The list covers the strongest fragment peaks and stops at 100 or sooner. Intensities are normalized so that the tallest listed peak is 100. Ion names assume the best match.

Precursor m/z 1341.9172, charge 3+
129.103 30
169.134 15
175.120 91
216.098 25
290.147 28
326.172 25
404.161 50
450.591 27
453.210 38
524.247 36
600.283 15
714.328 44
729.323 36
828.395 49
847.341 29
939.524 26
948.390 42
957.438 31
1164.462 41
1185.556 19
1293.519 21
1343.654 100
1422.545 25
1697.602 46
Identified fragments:
  175.120 y1
  216.098 internal SQ
  290.147 y2
  326.172 internal PVE
  404.161 b3
  453.210 y3
  524.247 y4
  600.283 b5
  714.328 b12 2+
  729.323 b6
  828.395 b7
  847.341 y6
  948.390 y7
  957.438 b8
  1164.462 y9
  1185.556 b10
  1293.519 y10
  1422.545 y11
  1697.602 y13
Assignment: KC[+57.0215]DPVEVELDNQVVTASQSNIC[+57.0215]DEESETC[+57.0215]YAYDR
How sure: near certain, 99%
Alternative assignments: none found
Mods: carbamidomethylation on C2, carbamidomethylation on C22 and carbamidomethylation on C29
Formula: C164H255N45O67S3
Bond coverage: 17 of 33
Precursor neutral mass: 4022.730 Da

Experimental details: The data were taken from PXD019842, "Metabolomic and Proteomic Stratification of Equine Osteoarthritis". This sample is of Equus caballus origin. The proteins were cleaved with trypsin. The data come from Q Exactive.